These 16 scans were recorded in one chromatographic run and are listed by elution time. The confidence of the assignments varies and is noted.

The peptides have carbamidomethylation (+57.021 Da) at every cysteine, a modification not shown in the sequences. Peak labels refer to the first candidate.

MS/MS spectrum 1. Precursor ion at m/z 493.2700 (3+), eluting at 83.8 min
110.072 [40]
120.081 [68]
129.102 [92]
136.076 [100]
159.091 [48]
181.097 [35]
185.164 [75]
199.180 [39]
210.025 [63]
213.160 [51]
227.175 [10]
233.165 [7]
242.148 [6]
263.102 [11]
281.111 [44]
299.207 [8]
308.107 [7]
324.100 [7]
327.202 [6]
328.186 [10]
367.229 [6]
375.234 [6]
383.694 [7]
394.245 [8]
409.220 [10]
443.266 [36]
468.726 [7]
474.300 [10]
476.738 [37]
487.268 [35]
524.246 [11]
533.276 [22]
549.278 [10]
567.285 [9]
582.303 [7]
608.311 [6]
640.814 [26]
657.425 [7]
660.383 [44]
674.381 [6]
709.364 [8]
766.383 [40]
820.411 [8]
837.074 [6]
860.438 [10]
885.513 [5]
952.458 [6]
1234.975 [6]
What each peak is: immonium Y 136.076, immonium W 159.091, y7^2+ 383.694, b4-H2O 394.245, y3 409.220, y8^2+ 476.738, p-NH3^3+ 487.268, y4 524.246, y9^2+ 533.276, y6 709.364, y7 766.383, y8 952.458
Ranking:
  QGIILWGGKDYAR with an M+1 precursor - 98%
Modifications: none; Intensity explained: 29%; Measured neutral mass: 1476.788 Da (M+1 peak)

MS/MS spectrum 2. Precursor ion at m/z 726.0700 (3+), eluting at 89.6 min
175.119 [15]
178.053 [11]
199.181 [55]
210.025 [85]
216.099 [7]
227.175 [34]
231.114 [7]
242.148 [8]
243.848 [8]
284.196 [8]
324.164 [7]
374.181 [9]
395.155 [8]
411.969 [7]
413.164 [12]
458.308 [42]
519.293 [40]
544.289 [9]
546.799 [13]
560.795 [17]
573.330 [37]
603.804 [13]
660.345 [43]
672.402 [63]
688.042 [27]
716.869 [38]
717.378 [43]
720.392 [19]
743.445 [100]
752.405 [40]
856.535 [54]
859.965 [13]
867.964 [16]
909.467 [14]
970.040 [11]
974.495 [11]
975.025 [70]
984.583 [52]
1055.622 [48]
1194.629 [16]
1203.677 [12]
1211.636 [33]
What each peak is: y1 175.119, a2 199.181, SQ internal 216.099, b2 227.175, QL internal 242.148, LAV internal 284.196, y4 458.308, b9^2+ 560.795, y5 573.330, b11^2+ 660.345, y6 672.402, y18^3+ 688.042, y7 743.445, b13^2+ 752.405, y8 856.535, y17^2+ 975.025, y9 984.583, y10 1055.622
Ranking:
  ILSQHKEHFAQLAVDAVLR with an M+1 precursor - 99%
Modifications: none; Intensity explained: 61%; Measured neutral mass: 2175.188 Da (M+1 peak)

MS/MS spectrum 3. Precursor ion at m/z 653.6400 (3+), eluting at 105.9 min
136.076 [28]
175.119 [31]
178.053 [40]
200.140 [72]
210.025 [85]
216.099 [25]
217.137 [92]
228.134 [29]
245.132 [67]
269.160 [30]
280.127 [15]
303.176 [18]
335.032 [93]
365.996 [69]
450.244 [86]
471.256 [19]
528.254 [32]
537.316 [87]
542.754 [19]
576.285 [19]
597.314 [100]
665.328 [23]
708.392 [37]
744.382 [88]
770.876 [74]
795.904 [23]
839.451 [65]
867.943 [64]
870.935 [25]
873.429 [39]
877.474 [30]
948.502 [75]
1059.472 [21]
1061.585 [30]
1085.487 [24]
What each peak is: y1 175.119, y2 303.176, y3 450.244, b4 528.254, y4 597.314, y5 744.382, y6 873.429, y8 1059.472, b9 1085.487
Ranking:
  KDFHLEEGEEFFFQR with an M+1 precursor - 99%
Modifications: none; Intensity explained: 26%; Measured neutral mass: 1957.898 Da (M+1 peak)

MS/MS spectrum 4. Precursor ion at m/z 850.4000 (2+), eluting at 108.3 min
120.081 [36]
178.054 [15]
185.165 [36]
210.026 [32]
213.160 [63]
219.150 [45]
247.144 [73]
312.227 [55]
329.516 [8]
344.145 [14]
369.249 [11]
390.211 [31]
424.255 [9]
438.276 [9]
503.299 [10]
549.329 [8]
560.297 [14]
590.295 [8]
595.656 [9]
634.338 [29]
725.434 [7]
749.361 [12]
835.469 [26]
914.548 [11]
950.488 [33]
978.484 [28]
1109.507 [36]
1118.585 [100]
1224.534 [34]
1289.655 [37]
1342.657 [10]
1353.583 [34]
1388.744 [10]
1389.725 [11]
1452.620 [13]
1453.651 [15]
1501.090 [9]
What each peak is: immonium F 120.081, a2 219.150, b2 247.144, VED internal 344.145, y3 390.211, y4 503.299, y5 634.338, y6 749.361, y8 978.484, y9 1109.507, y10 1224.534, y11 1353.583
Ranking:
  FVVEDMQTDMITNR with an M+1 precursor - 99%
Modifications: none; Intensity explained: 41%; Measured neutral mass: 1698.785 Da (M+1 peak)

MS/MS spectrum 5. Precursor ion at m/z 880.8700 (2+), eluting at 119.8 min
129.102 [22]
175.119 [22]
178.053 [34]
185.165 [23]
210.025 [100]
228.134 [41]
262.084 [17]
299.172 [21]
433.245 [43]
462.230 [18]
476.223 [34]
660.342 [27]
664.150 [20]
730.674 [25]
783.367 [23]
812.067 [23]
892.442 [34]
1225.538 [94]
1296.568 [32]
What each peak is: y1 175.119, y3 476.223, y5 660.342, y7 892.442, y10 1225.538, y11 1296.568
Ranking:
  MATCASDMTMAIWDR with an M+1 precursor - 90%
Modifications: only the fixed ones; Intensity explained: 37%; Measured neutral mass: 1759.725 Da (M+1 peak)

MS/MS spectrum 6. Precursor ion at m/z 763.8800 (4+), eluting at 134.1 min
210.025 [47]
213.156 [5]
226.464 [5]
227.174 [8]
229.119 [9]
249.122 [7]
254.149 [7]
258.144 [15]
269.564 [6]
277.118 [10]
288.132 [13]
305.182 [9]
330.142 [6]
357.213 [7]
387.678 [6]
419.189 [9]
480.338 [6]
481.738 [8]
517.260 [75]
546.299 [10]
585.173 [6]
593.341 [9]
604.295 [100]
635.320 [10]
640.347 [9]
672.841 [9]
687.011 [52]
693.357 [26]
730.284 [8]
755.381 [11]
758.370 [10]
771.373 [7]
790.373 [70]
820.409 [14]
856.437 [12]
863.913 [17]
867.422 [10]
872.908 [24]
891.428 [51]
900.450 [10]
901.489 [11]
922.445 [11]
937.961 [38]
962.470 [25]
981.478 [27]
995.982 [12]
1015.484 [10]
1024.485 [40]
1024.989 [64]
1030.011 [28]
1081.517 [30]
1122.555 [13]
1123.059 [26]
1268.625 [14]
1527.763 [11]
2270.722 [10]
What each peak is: FE-CO internal 249.122, b3 258.144, FE internal 277.118, TW internal 288.132, y3 305.182, y5 517.260, y6 604.295, y7 790.373, b17-H2O^2+ 863.913, b17^2+ 872.908, y8 891.428, b18^2+ 922.445, b19^2+ 995.982, b20-H2O^2+ 1015.484, b20^2+ 1024.485, b20^2+ 13C 1024.989, b22-H2O^2+ 1122.555, b22-H2O^2+ 13C 1123.059
Ranking:
  TGVFEDDSLKNVAHSGSVFGLTWSPDGTK with an M+1 precursor - 90%
Modifications: none; Intensity explained: 52%; Measured neutral mass: 3051.491 Da (M+1 peak)

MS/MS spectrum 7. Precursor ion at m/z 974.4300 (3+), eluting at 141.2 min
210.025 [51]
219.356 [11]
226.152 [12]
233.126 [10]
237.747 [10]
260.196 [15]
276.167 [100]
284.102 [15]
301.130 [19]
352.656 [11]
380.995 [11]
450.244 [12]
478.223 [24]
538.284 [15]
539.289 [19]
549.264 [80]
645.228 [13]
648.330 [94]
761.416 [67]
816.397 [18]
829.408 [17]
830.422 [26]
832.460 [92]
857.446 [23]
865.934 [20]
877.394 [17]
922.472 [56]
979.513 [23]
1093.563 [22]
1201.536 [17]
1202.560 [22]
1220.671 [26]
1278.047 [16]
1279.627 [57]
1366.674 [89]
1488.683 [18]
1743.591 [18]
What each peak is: y2 276.167, b2-NH3 284.102, b2 301.130, y4 478.223, y10-H2O^2+ 538.284, y5 549.264, y6 648.330, y7 761.416, y8 832.460, y9 979.513, y10 1093.563, y12 1279.627, y13 1366.674
Ranking:
  WNPYSMEGGSTCAISGENFAIVASDTR with an M+1 precursor - 90%
Modifications: only the fixed ones; Intensity explained: 60%; Measured neutral mass: 2920.268 Da (M+1 peak)

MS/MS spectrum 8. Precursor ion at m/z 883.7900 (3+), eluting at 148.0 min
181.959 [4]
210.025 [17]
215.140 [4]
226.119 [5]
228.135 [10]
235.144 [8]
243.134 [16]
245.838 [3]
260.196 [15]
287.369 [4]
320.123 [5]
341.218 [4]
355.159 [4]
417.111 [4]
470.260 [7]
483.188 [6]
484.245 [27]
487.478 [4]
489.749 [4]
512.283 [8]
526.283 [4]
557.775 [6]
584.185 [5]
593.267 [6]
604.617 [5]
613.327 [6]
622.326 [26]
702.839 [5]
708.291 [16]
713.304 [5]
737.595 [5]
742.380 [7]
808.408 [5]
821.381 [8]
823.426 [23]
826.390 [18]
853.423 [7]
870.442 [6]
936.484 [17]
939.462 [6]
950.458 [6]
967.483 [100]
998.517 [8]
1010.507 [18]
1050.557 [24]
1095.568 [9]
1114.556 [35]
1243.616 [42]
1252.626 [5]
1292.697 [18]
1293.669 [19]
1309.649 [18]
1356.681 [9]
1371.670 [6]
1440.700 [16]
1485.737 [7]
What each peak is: LE-CO internal 215.140, PQ internal 226.119, LN internal 228.135, LE internal 243.134, y2 260.196, DFG internal 320.123, ILN internal 341.218, PQE internal 355.159, LNLE internal 470.260, YDFG internal 483.188, y8^2+ 484.245, y4 512.283, y9^2+ 557.775, PQETH internal 593.267, y5 613.327, PQETHD internal 708.291, y6 742.380, b7 823.426, y7 870.442, y8-NH3 950.458, y8 967.483, y17^2+ 998.517, b9 1050.557, y9 1114.556, y10 1243.616, b11 1292.697, y11 1356.681, y12 1485.737
Ranking:
  KVYDFGILNLELEFPQETHDLK with an M+1 precursor - 98%
Modifications: none; Intensity explained: 63%; Measured neutral mass: 2648.348 Da (M+1 peak)

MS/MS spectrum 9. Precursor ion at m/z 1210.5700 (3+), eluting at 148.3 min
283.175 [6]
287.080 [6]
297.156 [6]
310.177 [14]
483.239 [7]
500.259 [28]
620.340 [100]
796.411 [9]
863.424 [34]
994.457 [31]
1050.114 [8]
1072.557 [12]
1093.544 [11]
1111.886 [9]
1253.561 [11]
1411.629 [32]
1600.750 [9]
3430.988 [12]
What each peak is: b3-NH3 297.156, y2 310.177, b4-NH3 483.239, b4 500.259, y6 620.340, b7 796.411, y9 863.424, y10 994.457, b9 1072.557, y11 1093.544, y12 1253.561, y14 1411.629
Ranking:
  KNAWPQAYLSVQEVIDCSGAGTCVMGGEPGGVYK with an M+1 precursor - 85%
Modifications: only the fixed ones; Intensity explained: 86%; Measured neutral mass: 3628.688 Da (M+1 peak)

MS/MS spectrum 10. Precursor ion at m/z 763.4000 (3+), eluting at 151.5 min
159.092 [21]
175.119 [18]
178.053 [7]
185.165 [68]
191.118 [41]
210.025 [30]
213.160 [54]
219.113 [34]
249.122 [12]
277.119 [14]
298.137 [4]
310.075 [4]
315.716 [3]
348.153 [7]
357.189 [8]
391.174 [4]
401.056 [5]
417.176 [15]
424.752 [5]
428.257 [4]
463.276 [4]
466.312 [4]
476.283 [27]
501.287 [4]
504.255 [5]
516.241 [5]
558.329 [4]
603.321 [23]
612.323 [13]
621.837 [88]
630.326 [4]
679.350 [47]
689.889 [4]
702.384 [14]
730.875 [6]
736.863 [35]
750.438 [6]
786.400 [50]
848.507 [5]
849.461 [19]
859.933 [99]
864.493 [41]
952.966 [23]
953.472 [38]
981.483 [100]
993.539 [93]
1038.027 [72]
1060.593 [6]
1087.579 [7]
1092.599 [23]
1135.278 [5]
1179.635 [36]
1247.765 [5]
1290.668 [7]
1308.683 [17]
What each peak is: immonium W 159.092, y1 175.119, a2 185.165, b2 213.160, IGW internal 357.189, GWF internal 391.174, y5-NH3 612.323, y11^2+ 621.837, y12^2+ 679.350, y13^2+ 736.863, y14^2+ 786.400, y15^2+ 859.933, y16^2+ 952.966, y16^2+ 13C 953.472, y17^2+ 981.483, y18^2+ 1038.027
Ranking:
  LVIGWFVDDGFNPVVPSNRR with an M+1 precursor - 99%
Modifications: none; Intensity explained: 57%; Measured neutral mass: 2287.178 Da (M+1 peak)

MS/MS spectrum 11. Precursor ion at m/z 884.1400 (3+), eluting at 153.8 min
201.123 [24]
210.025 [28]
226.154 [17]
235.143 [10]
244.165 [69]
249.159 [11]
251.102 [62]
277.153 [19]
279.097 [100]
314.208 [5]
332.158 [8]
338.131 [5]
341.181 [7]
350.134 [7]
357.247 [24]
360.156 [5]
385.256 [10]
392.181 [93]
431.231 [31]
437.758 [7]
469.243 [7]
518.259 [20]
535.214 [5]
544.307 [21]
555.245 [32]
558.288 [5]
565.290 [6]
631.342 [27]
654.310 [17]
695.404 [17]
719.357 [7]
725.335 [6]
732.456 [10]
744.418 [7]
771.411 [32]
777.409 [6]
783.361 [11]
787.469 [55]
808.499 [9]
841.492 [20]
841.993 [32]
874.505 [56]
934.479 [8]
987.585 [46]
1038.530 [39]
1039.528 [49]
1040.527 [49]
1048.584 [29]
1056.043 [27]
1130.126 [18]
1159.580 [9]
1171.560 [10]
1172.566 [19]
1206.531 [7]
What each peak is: LS internal 201.123, y2-H2O 226.154, y2 244.165, YL-CO internal 249.159, a2 251.102, YL internal 277.153, b2 279.097, LLS internal 314.208, PAY internal 332.158, DPK internal 341.181, y3 357.247, b3 392.181, PAYV internal 431.231, y8^2+ 437.758, QDPK internal 469.243, b4 555.245, b5 654.310, y7 787.469, y15^2+ 841.993, y8 874.505, y9 987.585, y19^2+ 1048.584, y20^2+ 1130.126
Ranking:
  DYLYVAQDPKDQ[+0.9840]LLLSPAYVIPK - 55%
  DYLYVAQ[+0.9840]DPKDQLLLSPAYVIPK - 30%
Measured neutral mass: 2649.398 Da

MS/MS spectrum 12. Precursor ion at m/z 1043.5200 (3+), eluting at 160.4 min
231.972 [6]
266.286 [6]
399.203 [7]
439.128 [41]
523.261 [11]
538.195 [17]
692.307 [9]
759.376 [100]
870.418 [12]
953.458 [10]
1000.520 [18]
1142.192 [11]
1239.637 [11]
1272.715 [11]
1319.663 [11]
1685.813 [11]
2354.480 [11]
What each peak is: b3 439.128, b4 538.195, y6 759.376, y7-NH3 870.418, y8 1000.520
Ranking:
  CDYVISAFGSTLKEDAVLSALQPCQLNK with an M+1 precursor - 60%
Measured neutral mass: 3127.538 Da (M+1 peak)

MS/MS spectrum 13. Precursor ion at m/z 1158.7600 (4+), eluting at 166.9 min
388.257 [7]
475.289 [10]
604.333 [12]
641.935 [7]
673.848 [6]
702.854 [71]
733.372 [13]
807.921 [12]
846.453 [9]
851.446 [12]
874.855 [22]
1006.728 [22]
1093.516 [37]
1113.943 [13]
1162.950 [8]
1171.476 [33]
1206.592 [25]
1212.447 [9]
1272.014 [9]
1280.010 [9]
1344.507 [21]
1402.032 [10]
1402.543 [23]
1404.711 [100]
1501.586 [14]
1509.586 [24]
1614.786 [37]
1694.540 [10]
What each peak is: y3 388.257, y4 475.289, y5 604.333, y12^2+ 702.854, y6 733.372, y14^2+ 807.921, y7 846.453, y15^2+ 851.446, b14^2+ 874.855, y9 1093.516, y10 1206.592, b10-H2O 1212.447, b21^2+ 1280.010, b11 1344.507, y12 1404.711
Ranking:
  CQHGEEECSINKFEGCFIDSMQDQSPLPTLSCIEESLQK with an M+1 precursor - 50%
  CQHGEEECSINKFEGCFIDSMQ[+0.9840]DQSPLPTLSCIEESLQK - 15%
  CQHGEEECSINKFEGCFIDSMQDQ[+0.9840]SPLPTLSCIEESLQK - 15%
  CQHGEEECSIN[+0.9840]KFEGCFIDSMQDQSPLPTLSCIEESLQK - 5%
Measured neutral mass: 4631.011 Da (M+1 peak)

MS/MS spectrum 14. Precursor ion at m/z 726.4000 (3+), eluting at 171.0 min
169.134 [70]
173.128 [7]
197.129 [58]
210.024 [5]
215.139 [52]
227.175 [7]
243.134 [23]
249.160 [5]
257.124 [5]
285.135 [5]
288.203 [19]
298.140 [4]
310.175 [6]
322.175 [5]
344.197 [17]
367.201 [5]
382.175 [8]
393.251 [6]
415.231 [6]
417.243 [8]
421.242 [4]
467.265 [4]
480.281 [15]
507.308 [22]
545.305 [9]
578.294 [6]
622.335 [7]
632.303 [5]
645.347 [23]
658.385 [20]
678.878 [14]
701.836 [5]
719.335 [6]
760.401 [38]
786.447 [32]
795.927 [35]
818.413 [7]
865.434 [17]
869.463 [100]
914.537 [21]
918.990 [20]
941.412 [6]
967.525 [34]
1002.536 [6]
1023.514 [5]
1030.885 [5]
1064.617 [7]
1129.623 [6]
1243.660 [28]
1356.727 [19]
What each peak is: PV-CO internal 169.134, PV internal 197.129, a2 215.139, b2 243.134, y2 288.203, b3-H2O 322.175, PVF internal 344.197, FAY internal 382.175, PVFA internal 415.231, y3 417.243, b4-H2O 421.242, y8^2+ 507.308, y4 545.305, PVFAY internal 578.294, y10^2+ 622.335, y16^3+ 645.347, y5 658.385, y11^2+ 678.878, y12^2+ 760.401, y6 786.447, y13^2+ 795.927, y14^2+ 869.463, y7 914.537, y15^2+ 918.990, y16^2+ 967.525, y10 1243.660
Ranking:
  ELPVFAYIDDVKQLQELR with an M+1 precursor - 99%
Modifications: none; Intensity explained: 80%; Measured neutral mass: 2176.178 Da (M+1 peak)

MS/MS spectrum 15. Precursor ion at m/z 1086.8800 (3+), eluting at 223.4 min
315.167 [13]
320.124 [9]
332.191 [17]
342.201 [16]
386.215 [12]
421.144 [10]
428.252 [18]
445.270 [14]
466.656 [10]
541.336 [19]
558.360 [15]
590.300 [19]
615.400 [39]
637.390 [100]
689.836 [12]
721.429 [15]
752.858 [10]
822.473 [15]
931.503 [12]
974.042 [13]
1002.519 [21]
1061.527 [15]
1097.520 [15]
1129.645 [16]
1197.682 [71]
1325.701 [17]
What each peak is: b3 315.167, y3 332.191, LLD internal 342.201, b4 428.252, b5 541.336, y5 558.360, b6-NH3 637.390, y6 721.429, y7 822.473, y11 1325.701
Ranking:
  ISNILLDGNQLICDESFNEFLTYLIANK with an M+1 precursor - 40%
  ISNILLDGN[+0.9840]QLICDESFNEFLTYLIANK - 35%
  ISNILLDGNQ[+0.9840]LICDESFNEFLTYLIANK - 10%
Measured neutral mass: 3257.618 Da (M+1 peak)

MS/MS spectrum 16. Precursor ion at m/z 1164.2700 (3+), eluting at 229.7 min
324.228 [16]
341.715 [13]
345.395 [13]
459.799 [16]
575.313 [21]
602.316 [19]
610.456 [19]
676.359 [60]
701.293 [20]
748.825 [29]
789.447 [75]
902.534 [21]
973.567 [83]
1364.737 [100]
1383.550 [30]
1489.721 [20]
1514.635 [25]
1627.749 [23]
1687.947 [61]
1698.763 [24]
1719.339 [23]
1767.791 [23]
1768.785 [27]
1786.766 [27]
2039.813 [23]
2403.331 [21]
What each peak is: PLI internal 324.228, b5 575.313, PLIYD internal 602.316, y6 676.359, b12-NH3^2+ 701.293, y7 789.447, y8 902.534, y9 973.567, y12 1364.737, b13-NH3 1514.635, b14-NH3 1627.749, y15 1687.947, b15-NH3 1698.763, y22 2403.331
Ranking:
  QTFVVHNTCEDSLLASPLIYDLAILTELASR with an M+1 precursor - 55%
  QTFVVHN[+0.9840]TCEDSLLASPLIYDLAILTELASR - 30%
Measured neutral mass: 3489.788 Da (M+1 peak)

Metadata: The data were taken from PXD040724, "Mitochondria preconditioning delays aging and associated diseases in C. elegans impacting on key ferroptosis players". Species sampled: Caenorhabditis elegans. Enzymatic digestion was performed using trypsin. Measured on Q Exactive.